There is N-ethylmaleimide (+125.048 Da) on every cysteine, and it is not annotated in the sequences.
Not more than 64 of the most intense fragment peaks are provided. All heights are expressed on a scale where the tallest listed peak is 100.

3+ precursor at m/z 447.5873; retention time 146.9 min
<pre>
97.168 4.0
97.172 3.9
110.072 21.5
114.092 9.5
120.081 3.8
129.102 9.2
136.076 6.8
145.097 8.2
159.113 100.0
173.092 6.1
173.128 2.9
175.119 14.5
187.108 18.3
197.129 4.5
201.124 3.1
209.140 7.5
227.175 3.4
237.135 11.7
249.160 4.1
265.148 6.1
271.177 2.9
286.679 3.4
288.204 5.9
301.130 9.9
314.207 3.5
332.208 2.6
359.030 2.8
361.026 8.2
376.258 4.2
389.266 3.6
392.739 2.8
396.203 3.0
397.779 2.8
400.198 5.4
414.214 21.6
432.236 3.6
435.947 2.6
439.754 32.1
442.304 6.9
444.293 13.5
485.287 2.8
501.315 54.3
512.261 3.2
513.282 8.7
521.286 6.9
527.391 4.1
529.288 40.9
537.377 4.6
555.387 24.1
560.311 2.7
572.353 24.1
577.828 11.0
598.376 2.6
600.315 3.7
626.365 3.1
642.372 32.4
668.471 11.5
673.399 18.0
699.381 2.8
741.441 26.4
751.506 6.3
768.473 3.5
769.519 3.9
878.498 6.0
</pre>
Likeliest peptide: SVLYHVLPAWR
Conf.: high
Modifications: none
Share of listed intensity explained: 57%
Cleavages seen: 8 of 10
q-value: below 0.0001
Neutral mass: 1339.740 Da
Fragment annotation: 159.113 -> a2, 529.288 -> y4, 642.372 -> y5, 439.754 -> y7(2+), 741.441 -> y6, 414.214 -> int(LYH), 110.072 -> immonium H, 187.108 -> b2, 175.119 -> y1, 237.135 -> int(HV), 577.828 -> y9(2+), 301.130 -> int(YH), 513.282 -> int(VLYH), 209.140 -> int(HV-CO), 521.286 -> y8(2+), 136.076 -> immonium Y, 265.148 -> y4(2+), 878.498 -> y7, 400.198 -> int(YHV), 600.315 -> b5, 432.236 -> y3, 512.261 -> y4-NH3, 699.381 -> b6
Further peaks fit a co-eluting peptide: KSILLLTAGGVIR/3 at m/z 447.63, with 288.204 -> y2, 442.304 -> b4, 444.293 -> y4, 501.315 -> y5, 555.387 -> b5, 572.353 -> y6, 668.471 -> b6, 673.399 -> y7, 769.519 -> b7

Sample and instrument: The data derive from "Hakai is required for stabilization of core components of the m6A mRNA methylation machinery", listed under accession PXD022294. Biological source: Drosophila melanogaster. The sample: strain: S2R+; material: cells; genotype: control knockdown (lacZ dsRNA). Digestion protease: trypsin. How were the spectra acquired? On Q Exactive Plus, using HCD.